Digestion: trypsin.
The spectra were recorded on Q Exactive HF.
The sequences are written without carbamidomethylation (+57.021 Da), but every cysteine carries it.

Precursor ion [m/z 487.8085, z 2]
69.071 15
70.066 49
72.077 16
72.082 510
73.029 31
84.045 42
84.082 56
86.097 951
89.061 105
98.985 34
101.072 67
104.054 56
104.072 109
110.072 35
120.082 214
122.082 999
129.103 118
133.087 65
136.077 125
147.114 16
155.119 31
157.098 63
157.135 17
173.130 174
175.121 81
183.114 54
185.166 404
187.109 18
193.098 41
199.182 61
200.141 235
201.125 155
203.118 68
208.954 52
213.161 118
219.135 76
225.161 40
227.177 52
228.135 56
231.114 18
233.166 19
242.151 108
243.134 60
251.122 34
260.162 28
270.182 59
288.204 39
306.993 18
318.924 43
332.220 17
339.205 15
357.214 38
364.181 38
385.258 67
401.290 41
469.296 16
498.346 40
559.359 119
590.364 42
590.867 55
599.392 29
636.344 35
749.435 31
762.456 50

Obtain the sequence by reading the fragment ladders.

The 2+ precursor at m/z 487.8085 corresponds to a neutral mass of 973.602 Da.

y series | from C-terminus | start H2O + H+ (19.018):
y1 175.121: +156.103 = R
y2 288.204: +113.083 = L/I
y3 385.258: +97.054 = P
y4 498.346: +113.088 = L/I
y5 599.392: +101.046 = T
y6 762.456: +163.064 = Y
Last y ion to whole peptide (MH+): 212.15 = a gap that may be L/I + V (this step gives no order)

Start at 1.007 (a proton) and follow the b series from the N-terminus:
b2 213.161: +212.154 = a gap that may be L/I + V (this step gives no order)
b 590.364: +377.203 = a gap of unknown composition
Last b ion to MH+ minus water: 366.24 = a gap of unknown composition

Putting the steps together: (212.154 Da)YTLPLR. This is not a full sequence. Leu and Ile weigh the same, so both are written L.

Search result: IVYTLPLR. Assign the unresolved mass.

212.154 Da is IV, whose residues add up to 212.152.
Peptide mass: 973.596 Da (calculated).

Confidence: 99%
Peak annotations: 86.097 imm(L/I), 72.082 imm(V), 185.166 a(2), 136.077 imm(Y), 213.161 b(2), 175.121 y(1), 385.258 y(3), 762.456 y(6), 70.066 imm(P), 590.364 b(5), 498.346 y(4), 288.204 y(2), 599.392 y(5)